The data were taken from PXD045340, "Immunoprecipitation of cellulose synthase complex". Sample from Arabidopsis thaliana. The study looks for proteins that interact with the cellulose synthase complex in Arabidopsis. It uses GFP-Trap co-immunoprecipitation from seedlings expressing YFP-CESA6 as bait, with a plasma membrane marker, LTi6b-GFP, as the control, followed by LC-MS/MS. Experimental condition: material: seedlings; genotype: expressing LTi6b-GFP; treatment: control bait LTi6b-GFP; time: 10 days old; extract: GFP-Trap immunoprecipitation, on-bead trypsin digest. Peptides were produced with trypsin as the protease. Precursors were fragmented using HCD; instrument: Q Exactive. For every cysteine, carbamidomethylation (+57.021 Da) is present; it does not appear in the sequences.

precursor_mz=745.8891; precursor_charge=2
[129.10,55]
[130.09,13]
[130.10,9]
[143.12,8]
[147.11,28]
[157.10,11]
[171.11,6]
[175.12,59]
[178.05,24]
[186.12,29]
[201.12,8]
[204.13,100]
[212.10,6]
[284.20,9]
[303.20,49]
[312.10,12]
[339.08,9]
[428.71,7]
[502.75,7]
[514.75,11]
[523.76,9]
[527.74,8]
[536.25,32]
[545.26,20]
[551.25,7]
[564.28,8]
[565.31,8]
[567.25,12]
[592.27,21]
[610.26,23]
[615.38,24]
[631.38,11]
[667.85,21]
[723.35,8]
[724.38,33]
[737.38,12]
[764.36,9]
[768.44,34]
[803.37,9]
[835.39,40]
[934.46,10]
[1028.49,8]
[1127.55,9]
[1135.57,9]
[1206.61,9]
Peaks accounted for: 147.11 y1+; 204.13 y2+; 303.20 y3+; 631.38 y7+; 768.44 y8+; 667.85 y14++; 157.10 b1+; 610.26 b6+; 723.35 b7+; 545.26 b11++; 130.09 y1-NH3+; 186.12 y2-H2O+; 536.25 b11-H2O++; 129.10 a1+; 737.38 parent-NH3++; 201.12 TV internal
Call: [+43.0058]-LSGGDHIHAGTVVGK
Assignment confidence: 90%
PTMs: carbamylation on the N-terminus
Calculated mass: 1489.7637 Da
Precursor mass error: -0.1 ppm
Intensity explained: 53%
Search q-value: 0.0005
Source protein: Ribulose bisphosphate carboxylase large chain (rbcL, O03042)
Protein positions: 320-334
Organism: Arabidopsis thaliana
Precursor neutral mass: 1489.764 Da